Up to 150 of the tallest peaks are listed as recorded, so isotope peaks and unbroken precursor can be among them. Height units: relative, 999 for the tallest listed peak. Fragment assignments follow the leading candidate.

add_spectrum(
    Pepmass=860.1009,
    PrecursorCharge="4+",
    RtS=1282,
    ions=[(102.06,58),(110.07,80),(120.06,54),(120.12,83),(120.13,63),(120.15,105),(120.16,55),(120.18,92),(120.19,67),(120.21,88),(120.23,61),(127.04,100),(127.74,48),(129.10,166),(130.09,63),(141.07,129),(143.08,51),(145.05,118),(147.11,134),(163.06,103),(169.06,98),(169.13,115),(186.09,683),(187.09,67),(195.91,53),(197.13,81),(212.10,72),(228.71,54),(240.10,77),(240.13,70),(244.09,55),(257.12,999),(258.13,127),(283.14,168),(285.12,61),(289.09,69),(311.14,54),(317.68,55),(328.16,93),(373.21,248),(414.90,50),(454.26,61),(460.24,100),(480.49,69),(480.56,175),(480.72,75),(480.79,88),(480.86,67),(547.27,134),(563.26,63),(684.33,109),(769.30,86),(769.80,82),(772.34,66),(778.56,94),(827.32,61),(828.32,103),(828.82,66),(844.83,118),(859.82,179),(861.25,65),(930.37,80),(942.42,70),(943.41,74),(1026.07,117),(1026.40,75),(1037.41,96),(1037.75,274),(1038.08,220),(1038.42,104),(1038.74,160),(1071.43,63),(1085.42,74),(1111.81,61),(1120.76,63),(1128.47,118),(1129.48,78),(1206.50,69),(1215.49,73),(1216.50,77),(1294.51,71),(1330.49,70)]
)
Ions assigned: y1 at 147.11; y3 at 373.21; y4 at 460.24; y5 at 547.27; y6 at 684.33; y8 at 942.42; y10 at 1128.47; y11 at 1215.49; y15²⁺ at 844.83; y27³⁺ at 1037.41; b2 at 186.09; b3 at 257.12; b4 at 328.16; y1-H2O at 129.10; y1-NH3 at 130.09; b2-NH3 at 169.06; b3-NH3 at 240.10; b4-NH3 at 311.14; internal AA at 143.08; internal PV-CO at 169.13; internal PV at 197.13; internal AAP at 240.13; internal DQ at 244.09; internal PVEK at 454.26; immonium E at 102.06; immonium H at 110.07; b2 iso1 at 187.09; b3 iso1 at 258.13; y27³⁺ iso1 at 1037.75; y27³⁺ iso2 at 1038.08; y27³⁺ iso3 at 1038.42; y10 iso1 at 1129.48; y11 iso1 at 1216.50
Possible identities:
1. ANAAPVEKHEDNDDDQDDENSGEEEHSSPEK (fairly confident, 90%)
Modifications: none
Formula: C135H201N41O65
Theoretical neutral mass: 3436.3683 Da
Bond coverage: 12 of 30
Protein match: Chromosomal protein D1 (D1, P22058)
Position in protein: 226-256
Organism: Drosophila melanogaster
Measured neutral mass: 3436.374 Da
Stretches of unproven order: A1-N2, P5-Q16, D17-N20, G22-E23, P29-E30

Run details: Sample organism: Drosophila melanogaster. The protein sample was treated with trypsin for digestion. Fragmentation was carried out by HCD, with Q Exactive as the instrument.